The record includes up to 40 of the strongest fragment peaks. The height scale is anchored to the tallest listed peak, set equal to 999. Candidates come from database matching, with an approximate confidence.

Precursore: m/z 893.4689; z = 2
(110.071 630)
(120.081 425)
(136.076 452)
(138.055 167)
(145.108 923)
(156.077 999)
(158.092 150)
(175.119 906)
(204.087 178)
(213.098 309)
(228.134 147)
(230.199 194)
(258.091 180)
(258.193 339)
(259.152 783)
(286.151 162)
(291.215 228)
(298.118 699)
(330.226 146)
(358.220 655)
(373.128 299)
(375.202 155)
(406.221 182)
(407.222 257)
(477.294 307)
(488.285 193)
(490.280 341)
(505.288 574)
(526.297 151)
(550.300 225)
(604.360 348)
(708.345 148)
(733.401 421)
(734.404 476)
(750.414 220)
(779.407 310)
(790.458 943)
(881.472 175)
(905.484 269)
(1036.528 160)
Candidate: [+144.1021]-IYSLEMN[+0.9840]NIFIQR, probability 0.80
Ion assignments: 120.081 imm(F) | 136.076 imm(Y) | 145.108 tag ion | 158.092 y1-NH3 | 175.119 y1 | 230.199 a1 | 258.193 b1 | 286.151 y2-NH3 | 375.202 int. NIF | 488.285 int. NIFI | 490.280 b3-H2O | 750.414 b5 | 790.458 y6 | 905.484 y7 | 1036.528 y8

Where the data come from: The sample derives from Mus musculus. Pooled sperm proteins reduced with DTT, alkylated with iodoacetamide, trypsin digested overnight, iTRAQ labelled; analysed on a Q Exactive. Conditions of this sample: material: sperm; itraq mix: Cmtm4 knockout and wild type. Proteolysis: trypsin. Source instrument: Q Exactive.